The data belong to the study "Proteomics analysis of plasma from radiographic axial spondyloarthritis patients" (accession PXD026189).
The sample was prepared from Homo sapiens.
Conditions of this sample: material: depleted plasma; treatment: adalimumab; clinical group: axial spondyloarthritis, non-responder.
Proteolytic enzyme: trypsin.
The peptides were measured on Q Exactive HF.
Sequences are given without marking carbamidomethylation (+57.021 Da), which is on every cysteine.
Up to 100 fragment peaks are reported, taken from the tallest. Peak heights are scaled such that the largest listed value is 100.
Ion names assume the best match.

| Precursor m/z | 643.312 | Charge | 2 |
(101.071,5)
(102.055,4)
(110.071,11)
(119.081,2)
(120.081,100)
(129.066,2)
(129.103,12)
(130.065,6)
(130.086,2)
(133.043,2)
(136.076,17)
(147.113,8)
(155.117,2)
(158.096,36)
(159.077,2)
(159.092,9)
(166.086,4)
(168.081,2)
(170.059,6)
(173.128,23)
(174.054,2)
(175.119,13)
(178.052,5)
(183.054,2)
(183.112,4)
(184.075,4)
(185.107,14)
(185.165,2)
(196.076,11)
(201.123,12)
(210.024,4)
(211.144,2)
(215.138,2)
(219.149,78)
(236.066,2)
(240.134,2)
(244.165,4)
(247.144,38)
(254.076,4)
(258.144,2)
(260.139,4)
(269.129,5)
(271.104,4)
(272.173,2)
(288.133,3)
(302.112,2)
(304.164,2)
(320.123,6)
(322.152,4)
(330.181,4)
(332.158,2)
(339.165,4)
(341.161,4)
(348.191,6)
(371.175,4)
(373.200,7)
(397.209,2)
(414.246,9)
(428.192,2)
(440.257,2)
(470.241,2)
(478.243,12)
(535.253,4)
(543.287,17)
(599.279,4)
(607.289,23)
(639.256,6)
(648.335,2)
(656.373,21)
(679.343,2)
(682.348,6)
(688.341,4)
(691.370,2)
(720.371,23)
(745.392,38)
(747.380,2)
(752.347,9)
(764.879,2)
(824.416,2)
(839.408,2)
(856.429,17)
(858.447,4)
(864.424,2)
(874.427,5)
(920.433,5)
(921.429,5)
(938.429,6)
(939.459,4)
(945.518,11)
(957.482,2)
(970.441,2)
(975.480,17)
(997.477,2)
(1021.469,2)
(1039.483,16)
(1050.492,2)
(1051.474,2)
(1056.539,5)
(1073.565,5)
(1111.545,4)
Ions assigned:
y1+: 175.119
y2+: 322.152
y5+: 639.256
y6+: 752.347
y7+: 938.429
y8+: 1039.483
b2+: 247.144
b3+: 348.191
y6-CH4SO+: 688.341
y7-CH4SO+: 874.427
y8-H2O+: 1021.469
b3-H2O+: 330.181
a2+: 219.149
E immonium: 102.055
F immonium: 120.081
W immonium: 159.092
Potential peptides: {"FVTWIEGMM[Oxidation]R": "more likely than not", "FVTWIEGM[Oxidation]MR": "less likely"}
Protein match: Apolipoprotein(a) (LPA, P08519)